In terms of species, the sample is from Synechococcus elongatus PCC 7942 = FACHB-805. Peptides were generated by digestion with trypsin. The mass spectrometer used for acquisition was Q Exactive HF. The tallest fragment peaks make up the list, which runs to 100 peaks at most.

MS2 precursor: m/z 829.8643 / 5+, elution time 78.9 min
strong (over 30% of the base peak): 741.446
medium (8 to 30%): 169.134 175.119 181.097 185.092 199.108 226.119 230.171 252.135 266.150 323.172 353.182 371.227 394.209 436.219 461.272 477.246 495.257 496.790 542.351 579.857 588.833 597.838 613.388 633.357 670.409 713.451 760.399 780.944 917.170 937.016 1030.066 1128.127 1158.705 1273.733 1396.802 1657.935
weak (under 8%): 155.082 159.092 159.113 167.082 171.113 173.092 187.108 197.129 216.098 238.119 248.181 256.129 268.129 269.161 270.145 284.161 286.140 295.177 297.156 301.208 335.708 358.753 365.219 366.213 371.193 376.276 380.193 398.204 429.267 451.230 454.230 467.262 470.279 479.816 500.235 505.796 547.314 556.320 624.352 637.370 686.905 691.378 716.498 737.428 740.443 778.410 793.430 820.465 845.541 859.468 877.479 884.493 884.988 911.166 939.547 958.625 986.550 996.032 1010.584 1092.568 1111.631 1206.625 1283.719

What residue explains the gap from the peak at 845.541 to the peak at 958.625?
The match is leucine or isoleucine (L/I): gap 113.084, residue mass 113.084.

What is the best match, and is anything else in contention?
(+229.16)-AQLAGAPTATTALPPGAATPVSVSQPSTVDAELEALK(+229.16)R - firm, 99%

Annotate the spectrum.
ion	m/z
b6	741.446
b5	670.409
y25^3+	917.170
y8^2+	579.857
internal PPG	252.135
internal PPGAAT	495.257
internal PT-H2O	181.097
internal PPGAA	394.209
y19^2+	1128.127
internal PPGA	323.172
y15^2+	937.016
b4	613.388
y1	175.119
whole tag	230.171
y13	1657.935
internal QP	226.119
internal PS	185.092
internal PVS-H2O	266.150
b13	1396.802
y12^2+	780.944
internal PV-CO	169.134
y8	1158.705
b3	542.351
internal PT	199.108
a6	713.451
y9	1273.733
y17^2+	1030.066
internal PVS	284.161
y14-NH3^2+	884.988
b8	939.547
internal AGAP	297.156
internal APT	270.145
b9	1010.584
internal SQ	216.098
internal PST-H2O	268.129
b12	1283.719
internal VS	187.108
internal PV	197.129
b2	429.267
y9^2+	637.370
y4	716.498
internal VS-CO	159.113
internal PG	155.082
y11^2+	737.428
y6	958.625
internal PT-CO	171.113
internal PS-H2O	167.082
internal PGAAT	398.204
y6^2+	479.816
internal LPPG	365.219
y4^2+	358.753
y10^2+	686.905
y14-H2O^2+	884.493
y13-H2O^2+	820.465
internal TA	173.092
y5	845.541
internal PSTVD	500.235
internal PTAT	371.193
b10	1111.631
internal PST	286.140
y16^2+	986.550
b1	301.208